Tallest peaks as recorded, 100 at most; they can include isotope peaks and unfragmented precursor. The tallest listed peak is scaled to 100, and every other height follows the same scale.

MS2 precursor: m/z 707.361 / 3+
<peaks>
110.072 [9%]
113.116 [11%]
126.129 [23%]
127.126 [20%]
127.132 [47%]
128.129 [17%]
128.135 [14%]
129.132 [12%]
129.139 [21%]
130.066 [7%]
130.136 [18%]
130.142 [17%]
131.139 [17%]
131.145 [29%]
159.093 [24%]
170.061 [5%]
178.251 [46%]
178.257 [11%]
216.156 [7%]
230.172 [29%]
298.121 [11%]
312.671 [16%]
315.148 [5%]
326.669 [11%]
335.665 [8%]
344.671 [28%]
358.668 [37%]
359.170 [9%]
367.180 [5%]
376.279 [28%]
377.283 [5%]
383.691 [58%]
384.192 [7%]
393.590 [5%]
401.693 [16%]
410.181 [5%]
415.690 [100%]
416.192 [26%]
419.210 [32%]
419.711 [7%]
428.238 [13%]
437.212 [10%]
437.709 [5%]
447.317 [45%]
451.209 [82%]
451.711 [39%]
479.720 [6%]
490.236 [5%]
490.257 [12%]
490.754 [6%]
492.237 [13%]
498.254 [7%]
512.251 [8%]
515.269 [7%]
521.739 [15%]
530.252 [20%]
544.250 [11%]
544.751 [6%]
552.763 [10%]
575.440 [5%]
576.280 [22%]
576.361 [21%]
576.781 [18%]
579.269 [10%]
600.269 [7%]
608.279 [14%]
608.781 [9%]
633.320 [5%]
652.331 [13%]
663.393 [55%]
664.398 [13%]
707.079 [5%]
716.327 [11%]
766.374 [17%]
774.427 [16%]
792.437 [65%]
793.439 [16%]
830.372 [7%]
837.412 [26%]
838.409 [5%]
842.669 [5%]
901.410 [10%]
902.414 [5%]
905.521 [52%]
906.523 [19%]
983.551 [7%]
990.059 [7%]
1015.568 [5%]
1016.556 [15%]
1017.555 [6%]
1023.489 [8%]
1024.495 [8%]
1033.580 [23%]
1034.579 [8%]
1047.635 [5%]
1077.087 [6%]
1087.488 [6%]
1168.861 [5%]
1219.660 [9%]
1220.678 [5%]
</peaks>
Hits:
  [+229.1629]-M[+15.9949]DSHNAWQIESEAK[+229.1629] 0.99
Cleavages seen: 12 of 13
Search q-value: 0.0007
Neutral mass: 2119.061 Da
Residues the ladder does not order: M1-D2
Interpreted peaks: 415.690 b5++, 451.209 b6++, 792.437 y5+, 663.393 y4+, 905.521 y6+, 127.132 reporter ion, 447.317 y2+, 451.711 b6++ M+1, 358.668 b4++, 230.172 intact tag, 131.145 reporter ion, 376.279 y1+, 416.192 b5++ M+1, 837.412 b6-CH4SO+, 159.093 immonium W, 1033.580 y7+, 126.129 reporter ion, 576.361 y3+, 129.139 reporter ion, 127.126 reporter ion, 906.523 y6+ M+1, 130.136 reporter ion, 128.129 reporter ion, 131.139 reporter ion, 766.374 b5-CH4SO+, 130.142 reporter ion, 774.427 y5-H2O+, 793.439 y5+ M+1, 1016.556 y7-NH3+, 128.135 reporter ion, 608.279 b8++, 492.237 b2+, 652.331 b4-CH4SO+, 664.398 y4+ M+1, 428.238 b2-CH4SO+, 129.132 reporter ion, 544.250 b7++, 716.327 b4+, 579.269 b3+, 901.410 b6+, 1219.660 y8+, 608.781 b8++ M+1, 359.170 b4++ M+1, 110.072 immonium H, 1034.579 y7+ M+1, 1024.495 b7-CH4SO+ M+1, 1023.489 b7-CH4SO+, 830.372 b5+, 515.269 b3-CH4SO+, 544.751 b7++ M+1, 1087.488 b7+, 1017.555 y7-NH3+ M+1, 1015.568 y7-H2O+, 902.414 b6+ M+1, 377.283 y1+ M+1, 410.181 int(SHNA), 315.148 int(WQ), 838.409 b6-CH4SO+ M+1

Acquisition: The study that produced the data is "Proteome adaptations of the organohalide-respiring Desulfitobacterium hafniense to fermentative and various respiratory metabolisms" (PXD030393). Species: Desulfitobacterium hafniense DCB-2. Sample details: strain: DCB-2; material: cells; extract: OFF-Gel peptide fraction; fraction: 03. enzyme=trypsin. Instrument: Orbitrap Fusion Lumos (fragmentation by HCD).